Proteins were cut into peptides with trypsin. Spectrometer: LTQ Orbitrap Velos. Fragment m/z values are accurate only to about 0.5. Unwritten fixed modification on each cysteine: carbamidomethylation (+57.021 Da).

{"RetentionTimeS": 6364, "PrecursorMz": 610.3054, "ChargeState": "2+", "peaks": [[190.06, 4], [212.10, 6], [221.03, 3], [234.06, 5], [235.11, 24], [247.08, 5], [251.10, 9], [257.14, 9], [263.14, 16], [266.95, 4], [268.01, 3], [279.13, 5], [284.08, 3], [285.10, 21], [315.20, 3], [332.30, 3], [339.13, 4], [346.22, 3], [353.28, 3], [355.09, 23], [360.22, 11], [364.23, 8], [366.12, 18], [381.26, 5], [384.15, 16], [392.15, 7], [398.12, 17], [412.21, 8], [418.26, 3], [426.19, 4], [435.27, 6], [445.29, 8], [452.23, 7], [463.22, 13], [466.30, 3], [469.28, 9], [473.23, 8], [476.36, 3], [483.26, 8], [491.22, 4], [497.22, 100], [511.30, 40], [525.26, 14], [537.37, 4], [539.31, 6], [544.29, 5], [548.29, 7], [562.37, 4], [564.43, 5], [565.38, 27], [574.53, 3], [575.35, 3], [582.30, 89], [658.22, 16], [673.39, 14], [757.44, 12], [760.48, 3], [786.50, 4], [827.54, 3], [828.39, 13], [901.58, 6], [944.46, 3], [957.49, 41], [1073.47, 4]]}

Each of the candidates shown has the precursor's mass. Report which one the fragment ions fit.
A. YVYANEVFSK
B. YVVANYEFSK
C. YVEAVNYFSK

C
Matched ions (b and y): 8 for A, 6 for B and 12 for C.

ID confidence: very high
Identified fragments: 234.06 -> y2, 381.26 -> y3, 757.44 -> y6, 828.39 -> y7, 957.49 -> y8, 263.14 -> b2, 392.15 -> b3, 463.22 -> b4, 562.37 -> b5, 1073.47 -> b9, 445.29 -> b4-H2O, 235.11 -> a2, 435.27 -> a4, 364.23 -> a3 or y3-NH3, 658.22 -> y5 or b6-H2O